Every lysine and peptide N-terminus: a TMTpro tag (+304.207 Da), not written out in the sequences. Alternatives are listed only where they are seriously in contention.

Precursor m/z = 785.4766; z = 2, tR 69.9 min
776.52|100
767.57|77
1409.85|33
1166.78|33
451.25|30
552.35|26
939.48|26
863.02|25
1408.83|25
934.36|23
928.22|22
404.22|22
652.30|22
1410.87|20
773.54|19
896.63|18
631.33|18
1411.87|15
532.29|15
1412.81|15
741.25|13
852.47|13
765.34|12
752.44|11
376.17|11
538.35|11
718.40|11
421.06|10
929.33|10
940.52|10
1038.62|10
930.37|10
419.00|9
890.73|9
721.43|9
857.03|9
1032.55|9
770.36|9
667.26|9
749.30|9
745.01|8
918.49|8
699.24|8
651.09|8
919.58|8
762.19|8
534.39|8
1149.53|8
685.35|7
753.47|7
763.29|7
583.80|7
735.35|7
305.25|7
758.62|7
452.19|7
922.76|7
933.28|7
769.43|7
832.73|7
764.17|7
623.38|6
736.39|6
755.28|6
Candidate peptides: {"VQVSSLNSK": "confident, 99%"}
PTMs: only the fixed ones
Elemental formula: C56[13C]14H122N14[15N]4O21
Calculated mass: 1568.9383 Da
Precursor mass error: +0.2 ppm
Matched intensity: 40%
Cleavages seen: 8 of 8
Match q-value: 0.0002
From protein: ATP-dependent DNA helicase Q5 (Recql5, Q8VID5)
Residues: 95-103
Organism: Mus musculus
Measured neutral mass: 1568.939 Da
Stretches of unproven order: none
Annotated peaks: y1 at 451.25 | y2 at 538.35 | y3 at 652.30 | y4 at 765.34 | y5 at 852.47 | y6 at 939.48 | y7 at 1038.62 | y8 at 1166.78 | y8++ at 583.80 | b1 at 404.22 | b2 at 532.29 | b3 at 631.33 | b4 at 718.40 | b6 at 918.49 | b7 at 1032.55 | y8-NH3 at 1149.53 | a1 at 376.17 | precursor-H2O++ at 776.52 | y1 13C at 452.19 | y6 13C at 940.52

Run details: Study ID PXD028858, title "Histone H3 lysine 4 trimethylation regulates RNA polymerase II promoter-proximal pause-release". In terms of species, the sample is from Mus musculus. Experimental condition: strain: E14 embryonic stem cells, DPY30-mAID; material: cells; extract: immunoprecipitate; mixed conditions: vehicle (DMSO) 0 h and auxin 8 h; anti-RNA polymerase II and IgG control pull-downs. The proteins were cleaved with trypsin. The fragmentation method was CID, and the measurements were made on Orbitrap Fusion Lumos. Fragment tolerance: 0.5 m/z.